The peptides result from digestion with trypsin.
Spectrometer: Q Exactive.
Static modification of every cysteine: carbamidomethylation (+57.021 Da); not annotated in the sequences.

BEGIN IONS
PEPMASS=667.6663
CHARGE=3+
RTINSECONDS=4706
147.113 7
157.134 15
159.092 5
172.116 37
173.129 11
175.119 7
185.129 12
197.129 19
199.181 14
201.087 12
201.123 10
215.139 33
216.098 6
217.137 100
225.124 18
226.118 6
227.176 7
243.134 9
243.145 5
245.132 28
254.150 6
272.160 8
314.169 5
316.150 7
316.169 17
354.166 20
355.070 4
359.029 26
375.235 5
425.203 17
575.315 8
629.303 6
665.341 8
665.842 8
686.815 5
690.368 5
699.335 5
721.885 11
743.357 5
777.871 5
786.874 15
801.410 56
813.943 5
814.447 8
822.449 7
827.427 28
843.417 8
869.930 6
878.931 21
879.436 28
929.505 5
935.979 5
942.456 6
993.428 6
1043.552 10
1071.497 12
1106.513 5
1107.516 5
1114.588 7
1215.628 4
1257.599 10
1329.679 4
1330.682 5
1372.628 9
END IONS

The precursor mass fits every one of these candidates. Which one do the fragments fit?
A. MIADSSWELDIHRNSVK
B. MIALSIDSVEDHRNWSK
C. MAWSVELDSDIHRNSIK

B, peptide MIALSIDSVEDHRNWSK. b and y ions matched in the spectrum: 6 for A, 15 for B and 1 for C.

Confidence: secure
Ions assigned: 147.113 [y(1)], 690.368 [y(5)], 827.427 [y(6)], 942.456 [y(7)], 1071.497 [y(8)], 1257.599 [y(10)], 629.303 [y(10)^2], 1372.628 [y(11)], 686.815 [y(11)^2], 743.357 [y(12)^2], 786.874 [y(13)^2], 843.417 [y(14)^2], 878.931 [y(15)^2], 245.132 [b(2)], 316.169 [b(3)], 777.871 [y(13)-H2O^2], 869.930 [y(15)-H2O^2], 217.137 [a(2)], 254.150 [internal ALS-H2O], 272.160 [internal ALS], 316.150 [internal SID], 159.092 [immonium W], 879.436 [y(15)^2+i]
Probable second peptide in the scan: ELEALLNTANKPEAEISR, charge 3, m/z 666.69; its peaks: 175.119 [y(1)], 243.134 [b(2)], 375.235 [y(3)], 575.315 [y(5)], 801.410 [y(7)], 929.505 [y(8)], 1043.552 [y(9)], 1114.588 [y(10)], 1215.628 [y(11)], 1329.679 [y(12)]